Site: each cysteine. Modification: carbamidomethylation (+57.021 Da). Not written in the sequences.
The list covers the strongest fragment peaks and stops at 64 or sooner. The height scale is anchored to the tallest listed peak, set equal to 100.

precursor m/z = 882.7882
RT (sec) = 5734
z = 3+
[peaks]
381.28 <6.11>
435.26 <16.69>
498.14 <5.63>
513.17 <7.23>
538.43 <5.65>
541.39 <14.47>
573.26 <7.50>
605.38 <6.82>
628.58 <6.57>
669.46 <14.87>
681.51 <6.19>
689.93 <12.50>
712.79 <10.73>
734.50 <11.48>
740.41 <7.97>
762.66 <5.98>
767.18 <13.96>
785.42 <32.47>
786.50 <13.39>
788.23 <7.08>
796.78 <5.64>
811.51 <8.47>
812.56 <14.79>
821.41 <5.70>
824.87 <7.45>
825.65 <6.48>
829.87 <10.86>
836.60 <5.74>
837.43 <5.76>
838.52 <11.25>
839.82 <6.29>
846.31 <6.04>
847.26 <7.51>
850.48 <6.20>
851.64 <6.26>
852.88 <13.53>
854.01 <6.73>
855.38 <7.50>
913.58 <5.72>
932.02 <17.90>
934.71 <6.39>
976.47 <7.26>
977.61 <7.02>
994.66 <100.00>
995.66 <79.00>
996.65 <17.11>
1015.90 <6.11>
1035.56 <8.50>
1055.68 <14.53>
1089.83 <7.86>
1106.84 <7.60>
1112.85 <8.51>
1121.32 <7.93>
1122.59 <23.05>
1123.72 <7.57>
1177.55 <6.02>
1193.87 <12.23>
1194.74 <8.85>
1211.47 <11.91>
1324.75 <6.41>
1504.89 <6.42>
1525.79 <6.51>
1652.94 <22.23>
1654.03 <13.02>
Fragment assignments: 381.28 b(4)-H2O, 435.26 y(3), 541.39 b(6), 605.38 y(5), 734.50 y(6), 767.18 y(13)-H2O²⁺, 785.42 b(8), 786.50 b(8) 13C, 994.66 y(8), 1106.84 b(21)²⁺, 1122.59 y(9), 1123.72 y(9) 13C, 1193.87 y(10), 1194.74 y(10) 13C, 1211.47 b(12), 1324.75 b(13), 1652.94 b(16), 1654.03 b(16) 13C
Top candidate: GLLDAADEPLTDLEAQPYEAVFLR
Confidence: strong, 90%
Close rivals: -
Modifications: none
Calculated mass: 2645.3225 Da
Error: +7.7 ppm
Matched intensity: 42%
Bonds covered: 10 of 23
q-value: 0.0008
Precursor neutral mass: 2645.343 Da
Order taken from the database: G1-A6, D7-E8, P9-D12, P17-Y18, A20-V21, F22-R24

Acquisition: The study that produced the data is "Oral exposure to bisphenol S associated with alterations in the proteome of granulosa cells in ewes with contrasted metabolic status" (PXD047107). Sample species: Ovis aries. The study examines how chronic oral bisphenol S exposure (0 or 50 µg/kg/day) affects the granulosa cell proteome of ewes on restricted or well-fed diets, in a 2x2 design with 4 pooled biological replicates per group. Recorded for this sample: strain: Ile-de-France; material: granulosa cells from preovulatory follicles; fraction: gel band 2. Cleavage enzyme: trypsin. Data were collected on LTQ Orbitrap Velos. Low-resolution MS/MS; allow 0.5 m/z on fragment masses.